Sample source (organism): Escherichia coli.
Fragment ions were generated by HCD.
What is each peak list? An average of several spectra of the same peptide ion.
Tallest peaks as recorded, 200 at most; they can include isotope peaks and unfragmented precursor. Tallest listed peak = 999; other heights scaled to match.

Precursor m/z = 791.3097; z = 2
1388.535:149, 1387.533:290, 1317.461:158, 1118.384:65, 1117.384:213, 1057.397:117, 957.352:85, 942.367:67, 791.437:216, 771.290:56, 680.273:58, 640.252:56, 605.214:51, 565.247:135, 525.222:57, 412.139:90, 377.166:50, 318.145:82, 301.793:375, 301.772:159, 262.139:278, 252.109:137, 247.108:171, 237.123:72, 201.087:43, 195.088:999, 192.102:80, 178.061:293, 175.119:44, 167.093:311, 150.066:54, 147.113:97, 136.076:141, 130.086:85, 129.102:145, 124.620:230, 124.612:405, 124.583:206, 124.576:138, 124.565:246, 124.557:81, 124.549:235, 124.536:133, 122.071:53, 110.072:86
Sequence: GHGC(+57.02)LDFDDSTDDK (very high)
Elemental formula: C63H92N18O28S
Theoretical neutral mass: 1580.6049 Da
Intensity explained: 44%
Backbone bonds with an ion: 10 of 13
From protein: Putative sgc region transcriptional regulator (sgcR, P39361)
Protein positions: 55-68
Explained peaks:
110.072: Imm-H
129.102: y1-H2O
130.086: y1-NH3
147.113: y1
167.093: a2
195.088: b2
252.109: b3
262.139: y2
377.166: y3
412.139: b4
525.222: b5
565.247: y5
640.252: b6
680.273: y6
942.367: y8
1057.397: y9
1387.533: y12
1388.535: y12 iso1